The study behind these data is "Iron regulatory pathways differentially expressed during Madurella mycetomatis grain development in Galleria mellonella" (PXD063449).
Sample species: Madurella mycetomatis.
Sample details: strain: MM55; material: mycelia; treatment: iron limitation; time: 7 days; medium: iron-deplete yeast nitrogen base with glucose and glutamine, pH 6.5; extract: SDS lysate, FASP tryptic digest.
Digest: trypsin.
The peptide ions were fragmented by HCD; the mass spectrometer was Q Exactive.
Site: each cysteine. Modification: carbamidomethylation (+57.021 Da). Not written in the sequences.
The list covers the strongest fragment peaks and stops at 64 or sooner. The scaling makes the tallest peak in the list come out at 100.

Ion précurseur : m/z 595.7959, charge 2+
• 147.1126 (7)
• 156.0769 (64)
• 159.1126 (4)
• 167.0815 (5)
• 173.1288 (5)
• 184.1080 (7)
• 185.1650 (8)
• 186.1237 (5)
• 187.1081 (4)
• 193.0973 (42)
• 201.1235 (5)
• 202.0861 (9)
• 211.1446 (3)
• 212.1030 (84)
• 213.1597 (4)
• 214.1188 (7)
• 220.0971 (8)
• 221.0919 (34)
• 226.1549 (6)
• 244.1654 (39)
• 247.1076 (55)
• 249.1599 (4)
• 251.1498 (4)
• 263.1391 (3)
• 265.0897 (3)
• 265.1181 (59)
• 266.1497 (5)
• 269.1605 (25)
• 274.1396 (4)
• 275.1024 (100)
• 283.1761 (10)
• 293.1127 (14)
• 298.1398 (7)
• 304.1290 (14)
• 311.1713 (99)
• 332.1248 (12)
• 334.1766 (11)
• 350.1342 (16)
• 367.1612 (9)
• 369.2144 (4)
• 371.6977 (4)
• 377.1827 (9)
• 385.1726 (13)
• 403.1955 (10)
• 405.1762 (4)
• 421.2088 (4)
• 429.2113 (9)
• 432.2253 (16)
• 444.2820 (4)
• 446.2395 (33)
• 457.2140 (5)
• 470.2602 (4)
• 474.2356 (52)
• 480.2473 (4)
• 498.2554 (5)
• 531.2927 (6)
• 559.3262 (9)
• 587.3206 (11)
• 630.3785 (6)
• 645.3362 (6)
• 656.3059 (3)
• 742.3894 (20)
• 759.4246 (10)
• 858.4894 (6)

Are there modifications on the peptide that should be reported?
None to report.

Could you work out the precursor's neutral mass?
Computed: 1189.577 Da. Method: (m/z − 1.00728) × 2.

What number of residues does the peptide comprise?
It has 10 residues.

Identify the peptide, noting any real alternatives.
#1 EYGVPNVYIH (0.99)

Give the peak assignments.
b2-H2O at 275.1024, internal VPN at 311.1713, y1 at 156.0769, a2 at 265.1181, internal PNVY at 474.2356, y2 at 269.1605, y6 at 742.3894, b3 at 350.1342, y3 at 432.2253, b2 at 293.1127, b3-H2O at 332.1248, internal PNVYI at 587.3206, internal NVY at 377.1827, y4 at 531.2927, y5 at 645.3362, y2-H2O at 251.1498, y6++ at 371.6977

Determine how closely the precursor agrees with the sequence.
m/z calculated: 595.7957. Resulting error: +0.4 ppm.

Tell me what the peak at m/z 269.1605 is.
The signal at m/z 269.1605 corresponds to y2, namely the last 2 residues (IH), charge 1+.

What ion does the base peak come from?
For m/z 275.1024, the assignment is b2-H2O: the first 2 residues (EY), charge 1+ after loss of water.

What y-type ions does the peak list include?
y1, y2, y3, y4, y5 and y6.